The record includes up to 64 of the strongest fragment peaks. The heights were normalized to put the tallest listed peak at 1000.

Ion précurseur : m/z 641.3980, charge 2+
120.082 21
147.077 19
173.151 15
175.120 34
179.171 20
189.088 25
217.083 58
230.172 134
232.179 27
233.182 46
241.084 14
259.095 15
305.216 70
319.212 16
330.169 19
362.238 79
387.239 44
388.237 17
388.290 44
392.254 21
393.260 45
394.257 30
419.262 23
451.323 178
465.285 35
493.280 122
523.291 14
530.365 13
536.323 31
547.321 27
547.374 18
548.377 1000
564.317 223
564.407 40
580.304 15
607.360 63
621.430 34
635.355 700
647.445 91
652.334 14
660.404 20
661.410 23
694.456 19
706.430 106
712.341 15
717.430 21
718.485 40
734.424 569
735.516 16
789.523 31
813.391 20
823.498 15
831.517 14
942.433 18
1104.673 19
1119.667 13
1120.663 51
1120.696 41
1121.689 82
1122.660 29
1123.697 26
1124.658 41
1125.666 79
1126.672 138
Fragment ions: 451.32 = y1 +K[+304.2071], 548.38 = y2 +P, 647.45 = y3 +V, 718.49 = y4 +A, 789.52 = y5 +A, 362.24 = b1 +[+304.2071]-G, 493.28 = b2 +M, 564.32 = b3 +A, 635.36 = b4 +A, 734.42 = b5 +V, 530.37 = y2-H2O, 465.29 = a2, 536.32 = a3, 607.36 = a4, 706.43 = a5, 305.22 = tag ion
Ranked matches:
  [+304.2071]-GMAAVPK[+304.2071] 0.98
Elemental formula: C45[13C]14H102N10[15N]4O14S; Intensity explained: 68%; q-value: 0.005; Source protein: Glutamate decarboxylase 1 (Gad1, P48318); Residues whose order the peaks leave open: none

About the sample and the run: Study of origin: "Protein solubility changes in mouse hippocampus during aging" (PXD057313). The sample material stems from Mus musculus. The sample: run type: fraction series; material: hippocampus; fraction: 8. enzyme=trypsin. Mass spectrometer: Orbitrap Exploris 480. Fragmentation method: HCD.